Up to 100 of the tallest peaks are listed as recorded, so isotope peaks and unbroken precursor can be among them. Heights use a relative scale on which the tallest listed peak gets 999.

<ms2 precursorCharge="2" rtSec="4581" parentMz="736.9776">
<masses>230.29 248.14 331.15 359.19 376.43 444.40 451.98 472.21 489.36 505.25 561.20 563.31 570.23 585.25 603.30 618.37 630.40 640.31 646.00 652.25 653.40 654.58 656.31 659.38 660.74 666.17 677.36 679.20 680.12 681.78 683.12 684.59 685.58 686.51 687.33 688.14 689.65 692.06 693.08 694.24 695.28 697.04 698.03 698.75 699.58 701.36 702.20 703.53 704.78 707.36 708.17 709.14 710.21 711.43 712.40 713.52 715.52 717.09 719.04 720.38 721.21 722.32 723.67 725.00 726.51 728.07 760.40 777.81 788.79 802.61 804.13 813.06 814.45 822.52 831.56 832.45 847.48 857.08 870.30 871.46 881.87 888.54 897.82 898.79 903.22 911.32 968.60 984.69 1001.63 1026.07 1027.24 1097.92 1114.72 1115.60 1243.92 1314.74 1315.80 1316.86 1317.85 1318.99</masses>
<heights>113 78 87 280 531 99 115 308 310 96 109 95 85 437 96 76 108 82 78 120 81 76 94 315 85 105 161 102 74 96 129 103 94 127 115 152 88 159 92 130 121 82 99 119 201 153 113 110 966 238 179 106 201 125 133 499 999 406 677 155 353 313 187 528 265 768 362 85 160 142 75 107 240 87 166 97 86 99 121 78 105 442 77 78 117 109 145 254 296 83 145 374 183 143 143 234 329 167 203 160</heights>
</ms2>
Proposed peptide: (+229.16)-ELLQTK(+42.01)LK(+229.16) - 0.85 or (+229.16)-EIIQTK(+42.01)LK(+229.16) - 0.10
The I/L forms fit the peaks equally well.
Modified residues: a TMT 6/10/11-plex tag on the N-terminus, acetylation on K6 and a TMT 6/10/11-plex tag on K8; Molecular formula: C62[13C]8H123N13[15N]2O18; Precursor error: +1.8 ppm; Intensity explained: 29%; Cleavages seen: 7 of 7
Annotation, assuming the first:
ion	m/z
y1	376.43
y2	489.36
y3	659.38
y4	760.40
y5	888.54
y6	1001.63
y7	1114.72
b1	359.19
b2	472.21
b3	585.25
b4	713.52
b5	814.45
a1	331.15
a2	444.40
b6 or y6-NH3	984.69
p-H2O²⁺	728.07
y7 isotope	1115.60

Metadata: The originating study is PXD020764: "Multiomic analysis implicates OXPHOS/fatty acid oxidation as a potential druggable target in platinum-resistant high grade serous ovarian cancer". Derived from Homo sapiens. Conditions of this sample: material: cells; health: high grade serous ovarian cancer; extract: acetyl-lysine peptide enrichment (acetylome); multiplexed conditions: cell line pairs (platinum-sensitive and resistant), carboplatin 8 h, 24 h or vehicle, plus bridge channel. The proteins had been digested by trypsin. Instrument: Orbitrap Fusion (fragmentation by CID). Fragment masses are of low resolution, good to about 0.5 m/z.